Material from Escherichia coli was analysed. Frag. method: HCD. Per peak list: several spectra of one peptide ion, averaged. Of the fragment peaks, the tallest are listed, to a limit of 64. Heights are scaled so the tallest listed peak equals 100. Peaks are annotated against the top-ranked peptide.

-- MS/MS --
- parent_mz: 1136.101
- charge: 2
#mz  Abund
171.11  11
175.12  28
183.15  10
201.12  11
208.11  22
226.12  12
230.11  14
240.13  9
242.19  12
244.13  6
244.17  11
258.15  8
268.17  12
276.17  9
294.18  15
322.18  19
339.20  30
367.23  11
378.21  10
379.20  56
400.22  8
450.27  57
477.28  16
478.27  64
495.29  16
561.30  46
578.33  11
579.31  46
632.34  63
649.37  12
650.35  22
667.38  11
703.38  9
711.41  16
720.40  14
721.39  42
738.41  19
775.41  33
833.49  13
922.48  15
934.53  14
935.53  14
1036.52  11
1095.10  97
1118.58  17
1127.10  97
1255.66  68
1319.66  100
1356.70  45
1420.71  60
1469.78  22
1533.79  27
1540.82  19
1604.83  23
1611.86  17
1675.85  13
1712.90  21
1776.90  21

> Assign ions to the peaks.
internal-IG (171.11) | y1 (175.12) | internal-VT (201.12) | b2-H2O (208.11) | b2 (226.12) | internal-PAA (240.13) | internal-TAA (244.13) | internal-GVT (258.15) | internal-PIG (268.17) | y2 (276.17) | b3-NH3 (322.18) | b3 (339.20) | internal-PIGV (367.23) | b4-H2O (378.21) | b4-NH3 (379.20) | b5-H2O (477.28) | b5-NH3 (478.27) | b5 (495.29) | b6-H2O (578.33) | b6-NH3 (579.31) | b7-H2O (649.37) | b7-NH3 (650.35) | b7 (667.38) | y7-CH4SO (711.41) | b8-H2O (720.40) | b8-NH3 (721.39) | b8 (738.41) | y7 (775.41) | b9-H2O (833.49) | y8 (922.48) | b10-H2O (934.53) | b10-NH3 (935.53) | y9 (1036.52) | p-H2O^2 (1127.10) | y11-CH4SO (1255.66) | y11 (1319.66) | y12-CH4SO (1356.70) | y12 (1420.71) | y13-CH4SO (1469.78) | y13 (1533.79) | y14-CH4SO (1540.82) | y14 (1604.83) | y15-CH4SO (1611.86) | y15 (1675.85) | y16-CH4SO (1712.90) | y16 (1776.90)

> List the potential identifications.
QPIGVTAAITPWNFPAAM[Oxidation]ITR 99%